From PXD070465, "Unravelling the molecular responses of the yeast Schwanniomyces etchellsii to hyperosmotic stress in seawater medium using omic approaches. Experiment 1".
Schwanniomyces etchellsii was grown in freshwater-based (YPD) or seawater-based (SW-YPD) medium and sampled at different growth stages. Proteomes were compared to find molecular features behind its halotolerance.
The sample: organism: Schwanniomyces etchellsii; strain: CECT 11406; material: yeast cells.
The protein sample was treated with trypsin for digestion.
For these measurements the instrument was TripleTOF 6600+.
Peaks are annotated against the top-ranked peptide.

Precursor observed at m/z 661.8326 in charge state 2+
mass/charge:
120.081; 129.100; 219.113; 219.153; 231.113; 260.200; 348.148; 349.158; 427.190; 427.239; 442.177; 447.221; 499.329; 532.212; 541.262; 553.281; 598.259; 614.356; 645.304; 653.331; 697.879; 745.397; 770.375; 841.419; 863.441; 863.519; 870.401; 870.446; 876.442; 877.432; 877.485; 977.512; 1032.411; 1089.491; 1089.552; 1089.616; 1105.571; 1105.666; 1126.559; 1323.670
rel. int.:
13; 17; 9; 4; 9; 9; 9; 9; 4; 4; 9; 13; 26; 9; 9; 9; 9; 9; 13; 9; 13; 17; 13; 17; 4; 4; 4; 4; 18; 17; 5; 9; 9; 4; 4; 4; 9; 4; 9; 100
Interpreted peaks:
499.329,y4
614.356,y5 +D
745.397,y6 +M
876.442,y7 +M
219.113,b2 +AF
348.148,b3 +E
447.221,b4 +V
653.331,precursor-NH3²⁺
120.081,Imm-F
Interpretation: AFEVMMDPVKR
Estimated confidence: 0.99
Modified residues: none; Error: -1.2 ppm; Backbone bonds with an ion: 6 of 10; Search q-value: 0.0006